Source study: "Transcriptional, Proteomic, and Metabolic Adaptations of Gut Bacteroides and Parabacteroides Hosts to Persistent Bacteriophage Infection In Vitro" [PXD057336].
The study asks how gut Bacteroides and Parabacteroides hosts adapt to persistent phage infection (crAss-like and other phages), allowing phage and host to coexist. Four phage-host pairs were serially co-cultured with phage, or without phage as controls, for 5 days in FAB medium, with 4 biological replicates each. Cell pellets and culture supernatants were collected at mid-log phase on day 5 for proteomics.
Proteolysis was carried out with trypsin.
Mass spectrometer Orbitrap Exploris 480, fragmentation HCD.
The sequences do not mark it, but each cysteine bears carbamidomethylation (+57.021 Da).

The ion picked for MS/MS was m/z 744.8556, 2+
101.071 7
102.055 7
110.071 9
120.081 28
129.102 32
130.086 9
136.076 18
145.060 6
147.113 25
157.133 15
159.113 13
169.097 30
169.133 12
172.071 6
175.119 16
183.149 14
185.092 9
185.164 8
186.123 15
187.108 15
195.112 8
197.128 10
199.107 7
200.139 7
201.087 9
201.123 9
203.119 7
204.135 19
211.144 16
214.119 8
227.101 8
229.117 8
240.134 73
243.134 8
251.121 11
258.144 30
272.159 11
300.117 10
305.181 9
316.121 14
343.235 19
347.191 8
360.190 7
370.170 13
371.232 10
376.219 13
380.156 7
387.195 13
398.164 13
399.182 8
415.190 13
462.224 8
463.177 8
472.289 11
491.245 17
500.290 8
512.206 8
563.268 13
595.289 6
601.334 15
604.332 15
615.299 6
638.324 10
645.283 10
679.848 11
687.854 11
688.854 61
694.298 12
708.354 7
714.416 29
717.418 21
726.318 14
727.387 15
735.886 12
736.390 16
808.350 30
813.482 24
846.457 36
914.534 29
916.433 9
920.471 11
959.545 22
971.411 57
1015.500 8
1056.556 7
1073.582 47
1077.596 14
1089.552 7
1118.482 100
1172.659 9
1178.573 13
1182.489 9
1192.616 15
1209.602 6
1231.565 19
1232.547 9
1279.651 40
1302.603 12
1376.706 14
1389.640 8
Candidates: {"VSAIFYNMTDAEK": 0.99}
Molecular formula: C66H101N15O22S; Calculated monoisotopic mass: 1487.6966 Da; Share of listed intensity explained: 36%; Backbone bonds with an ion: 10 of 12; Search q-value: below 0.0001; Measured neutral mass: 1487.697 Da
Explained peaks:
1118.482 → y9
240.134 → b3-H2O
971.411 → y8
129.102 → y1-H2O
808.350 → y7
258.144 → b3
169.097 → b2-H2O
120.081 → immonium F
147.113 → y1
343.235 → a4
1231.565 → y10
136.076 → immonium Y
187.108 → b2
563.268 → y5
159.113 → a2
1302.603 → y11
272.159 → SAI internal
371.232 → b4
130.086 → y1-NH3
500.290 → b5-H2O
1389.640 → y12
462.224 → y4
347.191 → y3
102.055 → immonium E
Another precursor seems to contribute: GSGNVNLELLDATGK, 2+, precursor 744.39. Ions: b2 145.060, y2 204.135, y3 305.181, y4 376.219, b5 415.190, y5 491.245, y6 604.332, y7 717.418, y8 846.457, y9 959.545, y10 1073.582, y11 1172.659